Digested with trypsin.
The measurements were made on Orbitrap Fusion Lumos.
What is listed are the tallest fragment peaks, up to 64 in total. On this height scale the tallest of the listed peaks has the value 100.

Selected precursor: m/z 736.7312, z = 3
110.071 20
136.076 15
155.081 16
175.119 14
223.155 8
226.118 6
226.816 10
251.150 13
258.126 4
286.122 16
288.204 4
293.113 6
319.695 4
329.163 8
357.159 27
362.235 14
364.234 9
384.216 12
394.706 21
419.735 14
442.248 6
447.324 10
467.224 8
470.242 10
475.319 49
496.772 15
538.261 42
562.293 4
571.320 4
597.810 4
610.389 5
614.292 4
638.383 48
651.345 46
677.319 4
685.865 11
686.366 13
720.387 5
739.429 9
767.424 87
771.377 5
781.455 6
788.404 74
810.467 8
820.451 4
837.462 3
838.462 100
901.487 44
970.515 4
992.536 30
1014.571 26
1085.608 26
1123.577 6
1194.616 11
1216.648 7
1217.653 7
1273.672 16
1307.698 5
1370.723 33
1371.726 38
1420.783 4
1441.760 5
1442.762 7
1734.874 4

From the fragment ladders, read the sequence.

Neutral precursor mass: 2207.172 Da, from m/z 736.7312 at charge 3+.

y fragments, read from the C-terminus, starting with one water and one proton (19.018):
y1 175.119: +156.101 = R
y3 467.224: +292.105 = tentatively E + Y, order unknown
y4 538.261: +71.037 = A
y5 651.345: +113.084 = L/I
y6 788.404: +137.059 = H
y7 901.487: +113.083 = L/I
y8 1014.571: +113.084 = L/I
y9 1085.608: +71.037 = A
y10 1216.648: +131.040 = M
y11 1273.672: +57.024 = G
y12 1370.723: +97.051 = P
y13 1441.760: +71.037 = A
From the last y ion to the intact peptide (MH+): 766.42 = an unresolved gap

b series, N-terminal residue first, counted from a proton (1.007):
b1 362.235: +361.228 = G with the terminal +304.21
b2 475.319: +113.084 = L/I
b3 638.383: +163.064 = Y
b4 767.424: +129.041 = E
b5 838.462: +71.038 = A
b7 992.536: +154.074 = tentatively G + P, order unknown
b8 1123.577: +131.041 = M
b9 1194.616: +71.039 = A
b10 1307.698: +113.082 = L/I
b11 1420.783: +113.085 = L/I

Sequence with mass gaps: (tmtpro)-GLYEAPGMALLHLA<292.105>R. L is written for L/I.

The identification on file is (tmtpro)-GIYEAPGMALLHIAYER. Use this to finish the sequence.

292.105 Da is YE, whose residues add up to 292.106.
Its calculated mass is 2207.173 Da, and the precursor gives 2207.172.

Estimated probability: 99%
Peak identities: 110.07 immonium H; 136.08 immonium Y; 155.08 PG internal; 175.12 y1+; 223.16 LH-CO internal; 226.12 APG internal; 251.15 LH internal; 286.12 PGM internal; 293.11 YE internal; 357.16 APGM internal; 362.24 b1+; 364.23 LLH internal; 394.71 y6++; 447.32 a2+; 467.22 y3+; 470.24 PGMAL internal; 475.32 b2+; 538.26 y4+; 610.39 a3+; 638.38 b3+; 651.35 y5+; 685.87 y12++; 686.37 y12++ iso1; 739.43 a4+; 767.42 b4+; 771.38 y6-NH3+; 788.40 y6+; 810.47 a5+; 820.45 b5-H2O+; 838.46 b5+; 901.49 y7+; 992.54 b7+; 1014.57 y8+; 1085.61 y9+; 1123.58 b8+; 1194.62 b9+; 1216.65 y10+; 1217.65 y10+ iso1; 1273.67 y11+; 1307.70 b10+; 1370.72 y12+; 1371.73 y12+ iso1; 1420.78 b11+; 1441.76 y13+; 1442.76 y13+ iso1